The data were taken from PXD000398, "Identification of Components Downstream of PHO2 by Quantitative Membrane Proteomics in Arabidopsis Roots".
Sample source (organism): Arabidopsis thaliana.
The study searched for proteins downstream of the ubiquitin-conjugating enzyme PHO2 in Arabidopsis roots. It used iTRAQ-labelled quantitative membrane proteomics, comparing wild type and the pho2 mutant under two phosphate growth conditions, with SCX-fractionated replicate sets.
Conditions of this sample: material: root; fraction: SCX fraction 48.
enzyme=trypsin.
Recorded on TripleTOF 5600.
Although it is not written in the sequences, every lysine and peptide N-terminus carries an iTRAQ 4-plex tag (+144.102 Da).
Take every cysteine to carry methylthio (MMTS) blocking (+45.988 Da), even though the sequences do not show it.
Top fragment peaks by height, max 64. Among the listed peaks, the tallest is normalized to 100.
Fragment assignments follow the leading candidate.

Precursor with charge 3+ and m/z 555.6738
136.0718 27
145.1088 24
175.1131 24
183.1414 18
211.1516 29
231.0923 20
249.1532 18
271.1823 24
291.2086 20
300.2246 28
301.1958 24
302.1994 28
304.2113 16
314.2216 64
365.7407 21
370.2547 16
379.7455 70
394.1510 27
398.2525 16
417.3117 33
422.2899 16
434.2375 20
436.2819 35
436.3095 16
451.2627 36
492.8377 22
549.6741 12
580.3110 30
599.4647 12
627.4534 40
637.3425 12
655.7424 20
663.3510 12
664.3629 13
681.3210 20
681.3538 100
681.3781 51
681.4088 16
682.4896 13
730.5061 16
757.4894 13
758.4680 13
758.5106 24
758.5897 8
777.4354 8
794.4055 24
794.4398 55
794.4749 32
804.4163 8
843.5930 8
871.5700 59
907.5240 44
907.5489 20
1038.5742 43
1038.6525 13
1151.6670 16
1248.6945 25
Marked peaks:
ion	m/z
intact tag	145.1088
b(3)++	314.2216
b(4)++	379.7455
b(1)	417.3117
y(3)-NH3	434.2375
b(5)++	436.2819
y(3)	451.2627
b(6)++	492.8377
parent-H2O+++	549.6741
y(4)	580.3110
b(3)	627.4534
y(5)-H2O	663.3510
y(5)	681.3538
y(6)	794.4398
b(5)	871.5700
y(7)	907.5240
y(8)	1038.5742
y(9)	1151.6670
y(10)	1248.6945
Leading candidate: KPLMLITEYLR - 0.99
Mods: only the fixed ones; Monoisotopic mass: 1663.9939 Da; Matched intensity: 50%; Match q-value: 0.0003; Source protein: Serine/threonine-protein kinase VIK (VIK, Q9XI87); Species: Arabidopsis thaliana; Measured neutral mass: 1664.000 Da; Order not fixed by the main ion series: Y9-R11